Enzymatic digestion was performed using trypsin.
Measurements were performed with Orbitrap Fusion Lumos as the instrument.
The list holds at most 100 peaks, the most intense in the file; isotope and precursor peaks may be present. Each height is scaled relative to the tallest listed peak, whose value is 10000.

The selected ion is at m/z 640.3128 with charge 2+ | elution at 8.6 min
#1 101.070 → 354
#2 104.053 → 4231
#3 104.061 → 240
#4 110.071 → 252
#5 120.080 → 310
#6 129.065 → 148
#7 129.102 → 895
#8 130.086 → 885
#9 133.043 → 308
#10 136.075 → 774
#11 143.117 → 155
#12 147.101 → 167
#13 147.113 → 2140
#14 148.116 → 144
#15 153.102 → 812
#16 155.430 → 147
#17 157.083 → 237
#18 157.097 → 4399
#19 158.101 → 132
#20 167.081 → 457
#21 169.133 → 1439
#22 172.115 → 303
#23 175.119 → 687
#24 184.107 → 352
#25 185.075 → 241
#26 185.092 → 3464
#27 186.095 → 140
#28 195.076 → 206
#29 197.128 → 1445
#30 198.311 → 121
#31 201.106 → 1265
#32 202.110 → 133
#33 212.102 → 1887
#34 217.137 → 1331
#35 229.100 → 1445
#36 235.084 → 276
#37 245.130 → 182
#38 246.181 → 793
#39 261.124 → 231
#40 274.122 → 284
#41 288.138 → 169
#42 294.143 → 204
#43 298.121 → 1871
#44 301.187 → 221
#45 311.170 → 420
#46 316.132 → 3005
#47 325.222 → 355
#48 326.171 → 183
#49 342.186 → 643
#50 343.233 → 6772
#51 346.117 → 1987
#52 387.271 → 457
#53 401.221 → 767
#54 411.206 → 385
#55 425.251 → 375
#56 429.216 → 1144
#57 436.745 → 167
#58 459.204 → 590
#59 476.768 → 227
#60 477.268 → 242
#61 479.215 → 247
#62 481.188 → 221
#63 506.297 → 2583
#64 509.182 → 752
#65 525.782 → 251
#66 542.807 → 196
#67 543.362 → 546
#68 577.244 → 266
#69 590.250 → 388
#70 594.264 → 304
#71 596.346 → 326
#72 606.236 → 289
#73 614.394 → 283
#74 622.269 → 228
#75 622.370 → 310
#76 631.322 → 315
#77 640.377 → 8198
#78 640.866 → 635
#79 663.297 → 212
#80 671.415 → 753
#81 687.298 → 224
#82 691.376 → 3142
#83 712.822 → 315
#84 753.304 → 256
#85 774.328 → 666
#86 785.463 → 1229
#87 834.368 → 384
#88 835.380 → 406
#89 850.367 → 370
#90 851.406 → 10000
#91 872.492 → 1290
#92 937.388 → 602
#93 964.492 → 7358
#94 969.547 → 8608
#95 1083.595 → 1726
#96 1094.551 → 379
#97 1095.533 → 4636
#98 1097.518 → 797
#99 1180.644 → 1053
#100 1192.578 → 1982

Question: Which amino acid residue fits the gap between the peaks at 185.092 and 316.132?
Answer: Spacing 131.040 -> methionine (M), residue mass 131.040.

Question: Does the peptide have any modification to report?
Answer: Yes, modified as follows: carbamidomethylation on C5.

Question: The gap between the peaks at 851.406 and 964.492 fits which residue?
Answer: gap=113.086; residue=leucine or isoleucine (L/I); residue mass=113.084

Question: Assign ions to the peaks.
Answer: 147.113 (y1 +K), 246.181 (y2 +V), 343.233 (y3 +P), 506.297 (y4 +Y), 691.376 (y6 +GQ), 851.406 (y7 +C(+57.02)), 964.492 (y8 +L), 1095.533 (y9 +M), 1192.578 (y10 +P), 185.092 (b2 +SP), 316.132 (b3 +M), 429.216 (b4 +L), 774.328 (b7 +C(+57.02)GQ), 937.388 (b8 +Y), 129.102 (y1-H2O), 130.086 (y1-NH3), 325.222 (y3-H2O), 167.081 (b2-H2O), 298.121 (b3-H2O), 411.206 (b4-H2O), 157.097 (a2), 288.138 (a3), 401.221 (a4), 201.106 (int PM-CO), 217.137 (int ML-CO), 229.100 (int PM), 245.130 (int ML), 261.124 (int YP), 274.122 (int LC(+57.02)), 342.186 (int PML), 346.117 (int C(+57.02)GQ), 459.204 (int LC(+57.02)GQ), 509.182 (int C(+57.02)GQY), 687.298 (int PMLC(+57.02)GQ), 101.070 (imm(Q)), 104.053 (imm(M)), 133.043 (imm(C(cam))), 136.075 (imm(Y)), 148.116 (y1 iso1), 158.101 (a2 iso1), 186.095 (b2 iso1), 202.110 (int PM-CO iso1)

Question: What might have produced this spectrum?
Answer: SPMLC(+57.02)GQYPVK (prob. 0.99)
Probably mixed in: VPNPSNGAGVVLR (2+, m/z 640.36): 175.119 (y1), 197.128 (b2), 311.170 (b3), 387.271 (y3), 543.362 (y5), 614.394 (y6), 671.415 (y7), 785.463 (y8), 872.492 (y9), 969.547 (y10), 1083.595 (y11), 1180.644 (y12)